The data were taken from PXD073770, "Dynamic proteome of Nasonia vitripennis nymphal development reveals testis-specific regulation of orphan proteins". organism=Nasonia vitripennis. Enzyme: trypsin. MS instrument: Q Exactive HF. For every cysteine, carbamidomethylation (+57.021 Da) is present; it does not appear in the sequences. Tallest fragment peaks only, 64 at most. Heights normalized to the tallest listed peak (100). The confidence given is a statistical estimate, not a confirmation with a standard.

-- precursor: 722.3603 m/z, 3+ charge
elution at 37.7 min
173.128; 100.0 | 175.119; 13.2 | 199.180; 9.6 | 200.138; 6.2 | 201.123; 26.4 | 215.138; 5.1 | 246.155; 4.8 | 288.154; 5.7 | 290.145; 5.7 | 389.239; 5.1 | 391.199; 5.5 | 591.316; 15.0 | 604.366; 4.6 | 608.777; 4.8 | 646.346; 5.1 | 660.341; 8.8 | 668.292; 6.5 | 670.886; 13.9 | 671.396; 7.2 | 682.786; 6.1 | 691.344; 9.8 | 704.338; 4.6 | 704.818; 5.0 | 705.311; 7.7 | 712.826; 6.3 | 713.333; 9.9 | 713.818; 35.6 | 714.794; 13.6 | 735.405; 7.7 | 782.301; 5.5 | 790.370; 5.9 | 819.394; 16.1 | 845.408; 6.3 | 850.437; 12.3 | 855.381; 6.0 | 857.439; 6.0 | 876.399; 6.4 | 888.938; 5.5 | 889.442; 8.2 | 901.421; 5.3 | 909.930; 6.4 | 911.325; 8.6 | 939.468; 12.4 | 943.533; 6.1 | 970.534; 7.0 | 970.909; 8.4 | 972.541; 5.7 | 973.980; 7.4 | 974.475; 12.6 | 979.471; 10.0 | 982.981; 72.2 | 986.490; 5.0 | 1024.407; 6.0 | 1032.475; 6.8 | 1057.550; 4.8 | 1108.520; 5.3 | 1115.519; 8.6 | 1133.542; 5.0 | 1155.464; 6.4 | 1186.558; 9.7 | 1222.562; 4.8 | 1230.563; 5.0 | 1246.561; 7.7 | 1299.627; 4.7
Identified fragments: 173.128 a2; 201.123 b2; 288.154 b3; 389.239 y3; 604.366 y5; 646.346 b6; 735.405 y6; 850.437 y7; 888.938 b16(2+); 889.442 b16(2+) M+1; 939.468 y16(2+); 943.533 b9; 973.980 y17-18(2+); 974.475 y17-17(2+); 979.471 y8; 982.981 y17(2+); 1057.550 b10; 1108.520 y9; 1222.562 y10
Proposed peptide: SLSTTRPTVNEEDMSKLEK, almost certain, 99%
Mods: none | Calculated mass: 2164.0682 Da | Mass error: -4.2 ppm | Cleavages seen: 10 of 18 | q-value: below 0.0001 | Neutral mass: 2164.059 Da | Residues the ladder does not order: S1-L2, T4-R6, P7-V9, S15-K16, L17-K19